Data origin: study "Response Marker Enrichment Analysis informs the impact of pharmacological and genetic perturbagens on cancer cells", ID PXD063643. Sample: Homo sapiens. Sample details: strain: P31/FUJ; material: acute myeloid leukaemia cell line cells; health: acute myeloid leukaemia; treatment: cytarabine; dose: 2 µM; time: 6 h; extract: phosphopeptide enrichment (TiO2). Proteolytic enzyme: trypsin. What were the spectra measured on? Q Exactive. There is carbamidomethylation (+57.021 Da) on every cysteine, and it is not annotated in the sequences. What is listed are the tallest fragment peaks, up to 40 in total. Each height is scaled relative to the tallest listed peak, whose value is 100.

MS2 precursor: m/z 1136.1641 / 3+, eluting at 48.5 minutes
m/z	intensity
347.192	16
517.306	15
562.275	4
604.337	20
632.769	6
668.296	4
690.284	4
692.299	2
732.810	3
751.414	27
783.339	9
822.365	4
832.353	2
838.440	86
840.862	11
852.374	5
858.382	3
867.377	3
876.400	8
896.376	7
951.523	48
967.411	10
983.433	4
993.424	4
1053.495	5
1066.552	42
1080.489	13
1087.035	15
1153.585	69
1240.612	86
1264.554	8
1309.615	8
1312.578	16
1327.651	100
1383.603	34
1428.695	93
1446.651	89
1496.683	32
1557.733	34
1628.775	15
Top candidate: SLTDPSQESHTEAIS(ph)DAETSSSDISFSGIATR (0.99)
PTMs: phosphorylation on S15; Formula: C136H217N38O62P; Monoisotopic mass: 3405.4733 Da; Precursor error: -0.8 ppm; Intensity explained: 86%; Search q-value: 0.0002; Protein: Deoxynucleotidyltransferase terminal-interacting protein 2 (DNTTIP2, Q5QJE6); Position in protein: 170-201
What each peak is: 517.306 -> y5, 604.337 -> y6, 692.299 -> b13²⁺, 751.414 -> y7, 832.353 -> b15²⁺, 838.440 -> y8, 840.862 -> b16-H3PO4²⁺, 858.382 -> b8, 876.400 -> b17-H3PO4²⁺, 951.523 -> y9, 1066.552 -> y10, 1153.585 -> y11, 1240.612 -> y12, 1312.578 -> b12, 1327.651 -> y13, 1383.603 -> b13, 1428.695 -> y14, 1446.651 -> y28-H3PO4²⁺, 1496.683 -> b14, 1557.733 -> y15, 1628.775 -> y16